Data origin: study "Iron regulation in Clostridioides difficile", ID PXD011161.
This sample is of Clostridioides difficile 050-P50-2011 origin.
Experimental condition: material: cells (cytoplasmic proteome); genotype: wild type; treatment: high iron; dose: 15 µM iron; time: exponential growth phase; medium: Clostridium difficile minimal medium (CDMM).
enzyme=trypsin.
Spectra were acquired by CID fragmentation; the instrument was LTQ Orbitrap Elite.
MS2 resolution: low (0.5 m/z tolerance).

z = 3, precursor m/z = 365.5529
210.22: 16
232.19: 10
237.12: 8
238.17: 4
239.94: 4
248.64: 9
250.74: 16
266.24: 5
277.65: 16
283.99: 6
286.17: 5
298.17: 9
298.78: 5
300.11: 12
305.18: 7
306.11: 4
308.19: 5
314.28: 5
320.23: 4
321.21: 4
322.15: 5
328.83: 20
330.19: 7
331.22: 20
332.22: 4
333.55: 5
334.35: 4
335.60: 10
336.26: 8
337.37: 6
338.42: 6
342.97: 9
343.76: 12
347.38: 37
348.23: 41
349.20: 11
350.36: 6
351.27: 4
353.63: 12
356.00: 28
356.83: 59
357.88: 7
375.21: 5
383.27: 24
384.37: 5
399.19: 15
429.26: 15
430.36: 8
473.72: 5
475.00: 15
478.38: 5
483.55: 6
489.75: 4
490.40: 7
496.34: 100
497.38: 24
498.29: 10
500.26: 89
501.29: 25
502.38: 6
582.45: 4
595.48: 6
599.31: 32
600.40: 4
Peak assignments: 383.27 is y3+ +VHK | 496.34 is y4+ +L | 248.64 is y4++ | 595.48 is y5+ +V | 429.26 is b4+ | 500.26 is b5+ +A | 250.74 is b5++ | 599.31 is b6+ +V | 300.11 is b6++ | 356.83 is b7++ +L | 475.00 is b9++ +VH | 478.38 is y4-H2O+ | 298.17 is y5++ or b3-NH3+ | 384.37 is y3+ isotope | 497.38 is y4+ isotope | 501.29 is b5+ isotope | 600.40 is b6+ isotope
Best candidate: RTGNAVLVHK
Probability correct: 0.99
Modifications: none
Chemical formula: C47H83N17O13
Monoisotopic mass: 1093.6356 Da
Mass error: +1.1 ppm
Explained intensity: 50%
Bond coverage: 5 of 9
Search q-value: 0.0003
Measured neutral mass: 1093.637 Da
Order not shown by the fragments: R1-N4, V8-H9